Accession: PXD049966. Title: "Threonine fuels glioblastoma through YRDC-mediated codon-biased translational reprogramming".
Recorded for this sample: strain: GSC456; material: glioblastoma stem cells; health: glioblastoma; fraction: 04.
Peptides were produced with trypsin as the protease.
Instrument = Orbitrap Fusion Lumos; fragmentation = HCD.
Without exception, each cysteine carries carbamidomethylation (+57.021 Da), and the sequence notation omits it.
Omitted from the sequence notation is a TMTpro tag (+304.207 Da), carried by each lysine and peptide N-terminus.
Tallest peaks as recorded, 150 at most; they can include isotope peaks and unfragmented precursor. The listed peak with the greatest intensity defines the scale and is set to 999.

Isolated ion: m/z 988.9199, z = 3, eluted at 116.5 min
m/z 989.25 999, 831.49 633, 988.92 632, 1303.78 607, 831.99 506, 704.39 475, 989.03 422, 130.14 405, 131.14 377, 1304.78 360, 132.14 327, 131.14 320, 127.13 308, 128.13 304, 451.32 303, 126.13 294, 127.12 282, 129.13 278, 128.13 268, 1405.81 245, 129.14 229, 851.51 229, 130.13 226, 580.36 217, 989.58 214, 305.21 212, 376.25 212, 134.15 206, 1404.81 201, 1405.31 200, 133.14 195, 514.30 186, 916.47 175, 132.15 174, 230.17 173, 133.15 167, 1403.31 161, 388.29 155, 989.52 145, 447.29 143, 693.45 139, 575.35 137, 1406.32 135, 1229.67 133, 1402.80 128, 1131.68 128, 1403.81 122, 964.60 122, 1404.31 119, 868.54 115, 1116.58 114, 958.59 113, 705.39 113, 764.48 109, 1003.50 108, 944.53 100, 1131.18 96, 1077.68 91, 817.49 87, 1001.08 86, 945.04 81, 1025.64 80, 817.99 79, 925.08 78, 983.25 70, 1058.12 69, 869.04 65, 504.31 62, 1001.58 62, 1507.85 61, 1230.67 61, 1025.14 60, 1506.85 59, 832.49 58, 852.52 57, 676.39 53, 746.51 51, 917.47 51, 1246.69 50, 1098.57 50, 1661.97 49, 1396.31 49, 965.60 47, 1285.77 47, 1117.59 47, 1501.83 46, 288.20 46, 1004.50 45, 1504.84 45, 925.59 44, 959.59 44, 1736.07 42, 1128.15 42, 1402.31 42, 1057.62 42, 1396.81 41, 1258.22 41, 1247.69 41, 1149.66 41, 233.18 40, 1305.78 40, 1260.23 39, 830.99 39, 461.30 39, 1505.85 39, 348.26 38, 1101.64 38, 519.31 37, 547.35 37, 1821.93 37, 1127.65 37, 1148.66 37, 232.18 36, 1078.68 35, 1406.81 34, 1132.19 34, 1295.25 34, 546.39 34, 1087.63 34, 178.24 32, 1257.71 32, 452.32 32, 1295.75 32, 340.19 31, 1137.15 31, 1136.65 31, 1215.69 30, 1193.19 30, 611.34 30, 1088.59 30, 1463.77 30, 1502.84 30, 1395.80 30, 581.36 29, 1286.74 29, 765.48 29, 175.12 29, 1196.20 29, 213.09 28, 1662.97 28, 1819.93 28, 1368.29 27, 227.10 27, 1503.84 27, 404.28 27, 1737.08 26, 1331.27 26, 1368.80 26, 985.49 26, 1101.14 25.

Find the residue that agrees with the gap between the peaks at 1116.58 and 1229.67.
Gap 113.09: leucine or isoleucine (L/I), residue mass 113.08.

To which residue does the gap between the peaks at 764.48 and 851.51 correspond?
Peak-to-peak difference 87.03; matches serine (S), residue mass 87.03.

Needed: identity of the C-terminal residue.
That is lysine (K).

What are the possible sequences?
1) AAGAEPDSILKPELLSAIEK - 0.99

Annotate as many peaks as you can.
m/z 126.13: tag reporter
m/z 127.12: tag reporter
m/z 127.13: tag reporter
m/z 128.13: tag reporter
m/z 128.13: tag reporter
m/z 129.13: tag reporter
m/z 129.14: tag reporter
m/z 130.13: tag reporter
m/z 130.14: tag reporter
m/z 131.14: tag reporter
m/z 131.14: tag reporter
m/z 132.14: tag reporter
m/z 132.15: tag reporter
m/z 133.14: tag reporter
m/z 133.15: tag reporter
m/z 134.15: tag reporter
m/z 213.09: internal PD
m/z 227.10: internal EP
m/z 305.21: intact tag
m/z 340.19: internal PEL
m/z 348.26: a1
m/z 376.25: b1
m/z 447.29: b2
m/z 451.32: y1
m/z 452.32: y1 isotope
m/z 504.31: b3
m/z 546.39: internal LK
m/z 547.35: a4
m/z 575.35: b4
m/z 580.36: y2
m/z 581.36: y2 isotope
m/z 611.34: internal PELLSA
m/z 676.39: a5
m/z 693.45: y3
m/z 704.39: b5
m/z 705.39: b5 isotope
m/z 746.51: internal SILK
m/z 764.48: y4
m/z 765.48: y4 isotope
m/z 831.49: b11++
m/z 831.99: b11++ isotope
m/z 832.49: b11++ 2nd isotope
m/z 851.51: y5
m/z 852.52: y5 isotope
m/z 868.54: y10++
m/z 869.04: y10++ isotope
m/z 916.47: b7
m/z 917.47: b7 isotope
m/z 925.08: y11++
m/z 925.59: y11++ isotope
m/z 944.53: b13++
m/z 945.04: b13++ isotope
m/z 958.59: internal PDSILK
m/z 959.59: internal PDSILK isotope
m/z 964.60: y6
m/z 965.60: y6 isotope
m/z 983.25: precursor-NH3+++
m/z 985.49: b8-H2O
m/z 988.92: precursor+++
m/z 989.25: precursor+++ isotope
m/z 989.58: precursor+++ 2nd isotope
m/z 1001.08: b14++
m/z 1001.58: b14++ isotope
m/z 1003.50: b8
m/z 1004.50: b8 isotope
m/z 1025.14: y13++
m/z 1025.64: y13++ isotope
m/z 1057.62: b15++
m/z 1058.12: b15++ isotope
m/z 1077.68: y7
m/z 1078.68: y7 isotope
m/z 1088.59: a9
m/z 1098.57: b9-H2O
m/z 1101.14: b16++
m/z 1101.64: b16++ isotope
m/z 1116.58: b9
m/z 1117.59: b9 isotope
m/z 1127.65: b17-H2O++
m/z 1128.15: b17-H2O++ isotope
m/z 1131.18: y15++
m/z 1131.68: y15++ isotope
m/z 1132.19: y15++ 2nd isotope
m/z 1136.65: b17++
m/z 1137.15: b17++ isotope
m/z 1193.19: b18++
m/z 1229.67: b10
m/z 1230.67: b10 isotope
m/z 1257.71: b19++
m/z 1258.22: b19++ isotope
m/z 1285.77: y9-H2O
m/z 1286.74: y9-NH3
m/z 1295.25: y19++
m/z 1295.75: y19++ isotope
m/z 1303.78: y9
m/z 1304.78: y9 isotope
m/z 1305.78: y9 2nd isotope
m/z 1661.97: b11
m/z 1662.97: b11 isotope
m/z 1736.07: y10
m/z 1737.08: y10 isotope

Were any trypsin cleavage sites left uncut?
No missed sites.